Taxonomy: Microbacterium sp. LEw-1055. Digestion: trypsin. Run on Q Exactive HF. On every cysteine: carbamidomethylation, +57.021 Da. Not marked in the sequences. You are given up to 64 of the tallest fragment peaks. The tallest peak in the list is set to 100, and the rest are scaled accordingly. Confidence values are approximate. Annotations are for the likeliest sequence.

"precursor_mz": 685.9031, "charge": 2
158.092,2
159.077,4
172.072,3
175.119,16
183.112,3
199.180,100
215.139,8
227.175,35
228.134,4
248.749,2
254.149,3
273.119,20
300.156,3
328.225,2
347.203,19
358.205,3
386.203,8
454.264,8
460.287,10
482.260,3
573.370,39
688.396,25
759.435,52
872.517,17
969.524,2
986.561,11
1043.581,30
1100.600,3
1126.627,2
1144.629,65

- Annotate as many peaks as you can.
  y1+	175.119
y3+	347.203
y4+	460.287
y5+	573.370
y6+	688.396
y7+	759.435
y8+	872.517
y9+	986.561
y10+	1043.581
y11+	1144.629
b2+	227.175
b3+	328.225
y1-NH3+	158.092
y11-H2O+	1126.627
b5-NH3+	482.260
a2+	199.180
int. TG	159.077
int. GN	172.072
int. IT	215.139
int. NL	228.134
int. TGN	273.119
int. LAD	300.156
int. ITGN	386.203

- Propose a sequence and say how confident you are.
  IITGNLADLIATR [very strong]

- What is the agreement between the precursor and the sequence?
  The calculated m/z equals 685.9037; accordingly, the error equals -0.9 ppm.